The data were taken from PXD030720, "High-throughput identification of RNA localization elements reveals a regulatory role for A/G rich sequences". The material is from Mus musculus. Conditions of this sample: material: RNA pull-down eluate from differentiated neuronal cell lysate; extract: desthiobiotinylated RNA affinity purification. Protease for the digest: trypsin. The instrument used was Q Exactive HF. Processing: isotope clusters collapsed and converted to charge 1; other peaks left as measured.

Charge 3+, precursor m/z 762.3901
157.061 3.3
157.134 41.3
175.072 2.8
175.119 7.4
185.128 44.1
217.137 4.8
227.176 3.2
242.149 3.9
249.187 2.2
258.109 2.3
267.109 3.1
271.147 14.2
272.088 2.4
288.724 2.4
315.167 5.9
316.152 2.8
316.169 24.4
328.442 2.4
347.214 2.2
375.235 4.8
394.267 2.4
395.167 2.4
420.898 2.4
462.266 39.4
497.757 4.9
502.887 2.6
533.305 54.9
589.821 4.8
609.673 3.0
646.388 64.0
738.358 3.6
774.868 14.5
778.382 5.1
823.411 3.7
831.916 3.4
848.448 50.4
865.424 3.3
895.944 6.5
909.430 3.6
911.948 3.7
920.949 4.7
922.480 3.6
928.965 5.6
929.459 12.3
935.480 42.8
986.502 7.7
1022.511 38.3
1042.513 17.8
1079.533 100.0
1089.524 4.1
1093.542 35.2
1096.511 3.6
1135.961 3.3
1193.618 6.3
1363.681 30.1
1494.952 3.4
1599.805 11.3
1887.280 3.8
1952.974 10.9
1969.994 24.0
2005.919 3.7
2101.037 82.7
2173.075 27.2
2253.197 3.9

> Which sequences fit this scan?
LAMLQEHVGNLGSSSDLASTVR
Reliability: confident, 99%

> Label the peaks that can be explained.
1079.533	y11+
2101.037	y20+
646.388	y6+
533.305	y5+
848.448	y8+
185.128	b2+
935.480	y9+
157.134	a2+
462.266	y4+
1022.511	y10+
1093.542	b10+
1363.681	y14+
316.169	b3+
1969.994	y19+
1042.513	y20-NH3++
929.459	y18++ isotope
1599.805	y16+
1952.974	y19-NH3+
175.119	y1+
928.965	y18++
375.235	y3+
242.149	int LQ
823.411	b7+
922.480	b8+
157.061	int SS-H2O
267.109	int EH
175.072	int SS
316.152	int SDL
395.167	int QEH
258.109	int QE

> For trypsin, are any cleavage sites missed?
None present.

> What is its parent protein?
Cytoskeleton-associated protein 4 (Ckap4, Q8BMK4), residues 428 to 449.

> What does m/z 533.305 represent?
At m/z 533.305: y5+, corresponding to the last 5 residues (ASTVR), charge 1+.

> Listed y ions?
y1, y3, y4, y5, y6, y8, y9, y10, y11, y14, y16, y18, y19 and y20.